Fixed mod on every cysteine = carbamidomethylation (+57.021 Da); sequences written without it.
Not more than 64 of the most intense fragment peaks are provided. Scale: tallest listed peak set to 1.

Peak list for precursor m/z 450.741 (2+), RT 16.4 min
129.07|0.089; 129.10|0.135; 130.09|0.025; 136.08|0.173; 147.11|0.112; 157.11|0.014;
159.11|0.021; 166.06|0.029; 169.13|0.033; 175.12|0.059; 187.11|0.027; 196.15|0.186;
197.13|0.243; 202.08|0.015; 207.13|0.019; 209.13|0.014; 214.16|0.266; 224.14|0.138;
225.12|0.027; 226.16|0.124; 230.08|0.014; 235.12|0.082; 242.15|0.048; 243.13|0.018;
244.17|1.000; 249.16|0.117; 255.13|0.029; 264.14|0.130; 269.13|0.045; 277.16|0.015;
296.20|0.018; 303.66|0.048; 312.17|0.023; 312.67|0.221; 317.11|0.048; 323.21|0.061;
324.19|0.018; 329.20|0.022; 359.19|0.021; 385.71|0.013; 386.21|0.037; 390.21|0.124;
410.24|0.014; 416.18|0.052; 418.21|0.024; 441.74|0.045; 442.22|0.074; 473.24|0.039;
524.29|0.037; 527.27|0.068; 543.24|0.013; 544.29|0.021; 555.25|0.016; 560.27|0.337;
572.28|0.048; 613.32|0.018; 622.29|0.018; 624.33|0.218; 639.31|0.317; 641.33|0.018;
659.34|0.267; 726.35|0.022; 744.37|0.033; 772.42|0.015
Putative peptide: QIVSNDPK 99%
Modified residues: none; Calculated mass: 899.4712 Da; Bonds covered: 7 of 7; Measured neutral mass: 899.467 Da
Ion assignments:
129.07|0.089 [unknown]; 129.10|0.135 [y1-H2O]; 130.09|0.025 [y1-NH3]; 136.08|0.173 [unknown]; 147.11|0.112 [y1]; 157.11|0.014 [unknown];
159.11|0.021 [int. VS-CO]; 166.06|0.029 [unknown]; 169.13|0.033 [unknown]; 175.12|0.059 [unknown]; 187.11|0.027 [int. VS]; 196.15|0.186 [unknown];
197.13|0.243 [unknown]; 202.08|0.015 [int. SN]; 207.13|0.019 [unknown]; 209.13|0.014 [unknown]; 214.16|0.266 [a2]; 224.14|0.138 [b2-H2O];
225.12|0.027 [b2-NH3]; 226.16|0.124 [y2-H2O]; 230.08|0.014 [int. ND]; 235.12|0.082 [unknown]; 242.15|0.048 [b2]; 243.13|0.018 [unknown];
244.17|1.000 [y2]; 249.16|0.117 [unknown]; 255.13|0.029 [unknown]; 264.14|0.130 [unknown]; 269.13|0.045 [unknown]; 277.16|0.015 [unknown];
296.20|0.018 [unknown]; 303.66|0.048 [unknown]; 312.17|0.023 [unknown]; 312.67|0.221 [unknown]; 317.11|0.048 [int. SND]; 323.21|0.061 [b3-H2O];
324.19|0.018 [b3-NH3]; 329.20|0.022 [unknown]; 359.19|0.021 [y3]; 385.71|0.013 [unknown]; 386.21|0.037 [unknown]; 390.21|0.124 [unknown];
410.24|0.014 [b4-H2O]; 416.18|0.052 [int. VSND]; 418.21|0.024 [unknown]; 441.74|0.045 [p-H2O++]; 442.22|0.074 [unknown]; 473.24|0.039 [y4];
524.29|0.037 [b5-H2O]; 527.27|0.068 [unknown]; 543.24|0.013 [y5-NH3]; 544.29|0.021 [unknown]; 555.25|0.016 [unknown]; 560.27|0.337 [y5];
572.28|0.048 [unknown]; 613.32|0.018 [unknown]; 622.29|0.018 [unknown]; 624.33|0.218 [unknown]; 639.31|0.317 [b6-H2O]; 641.33|0.018 [y6-H2O];
659.34|0.267 [y6]; 726.35|0.022 [unknown]; 744.37|0.033 [unknown]; 772.42|0.015 [y7]

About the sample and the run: Sample organism: Trichoplusia ni. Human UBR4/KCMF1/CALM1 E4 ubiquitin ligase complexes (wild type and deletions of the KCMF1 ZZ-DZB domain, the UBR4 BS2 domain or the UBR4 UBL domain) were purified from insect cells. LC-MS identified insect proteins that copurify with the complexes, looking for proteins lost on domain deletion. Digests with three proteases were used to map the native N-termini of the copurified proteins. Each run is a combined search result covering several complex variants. Conditions of this sample: strain: High Five cells; material: purified recombinant human UBR4/KCMF1/CALM1 complex with copurified insect proteins; extract: HisTrap affinity and size-exclusion purification. The peptides result from digestion with trypsin. Recorded with HCD fragmentation (instrument: Orbitrap Exploris 480).